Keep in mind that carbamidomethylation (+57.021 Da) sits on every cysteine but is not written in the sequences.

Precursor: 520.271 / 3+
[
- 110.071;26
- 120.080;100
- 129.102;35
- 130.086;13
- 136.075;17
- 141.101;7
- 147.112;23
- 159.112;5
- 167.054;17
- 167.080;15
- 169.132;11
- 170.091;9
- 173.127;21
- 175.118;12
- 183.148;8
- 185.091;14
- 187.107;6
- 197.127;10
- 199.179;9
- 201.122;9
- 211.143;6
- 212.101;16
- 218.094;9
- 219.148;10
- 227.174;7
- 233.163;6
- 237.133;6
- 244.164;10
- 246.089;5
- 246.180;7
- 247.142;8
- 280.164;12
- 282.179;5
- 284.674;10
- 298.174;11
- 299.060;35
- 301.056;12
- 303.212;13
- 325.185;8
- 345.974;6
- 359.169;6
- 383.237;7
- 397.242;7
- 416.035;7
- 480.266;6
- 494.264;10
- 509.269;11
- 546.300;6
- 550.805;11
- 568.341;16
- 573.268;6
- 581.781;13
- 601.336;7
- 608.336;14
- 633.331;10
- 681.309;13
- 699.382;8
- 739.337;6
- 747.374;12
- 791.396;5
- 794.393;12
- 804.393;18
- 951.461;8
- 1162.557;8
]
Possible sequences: {"VPSLPNFGNSYHVK": "confident, 99%"}
Chemical formula: C72H107N19O20 | Intensity explained: 50% | Cleavages seen: 10 of 13 | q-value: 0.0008 | Precursor neutral mass: 1557.791 Da
Fragment annotation: 147.112: y1; 246.180: y2; 383.237: y3; 546.300: y4; 633.331: y5; 747.374: y6; 804.393: y7; 951.461: y8; 1162.557: y10; 581.781: y10(2+); 197.127: b2; 397.242: b4; 608.336: b6; 129.102: y1-18; 130.086: y1-17; 573.268: y10-17(2+); 169.132: a2; 280.164: internal PSL-18; 298.174: internal PSL; 325.185: internal LPN; 359.169: internal PNF; 509.269: internal PSLPN; 110.071: H immonium; 120.080: F immonium; 136.075: Y immonium

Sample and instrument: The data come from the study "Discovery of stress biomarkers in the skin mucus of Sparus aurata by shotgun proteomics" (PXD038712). Derived from Sparus aurata. Conditions of this sample: material: skin mucus; treatment: hypoxia. Protein digestion was performed with trypsin. Run on Q Exactive.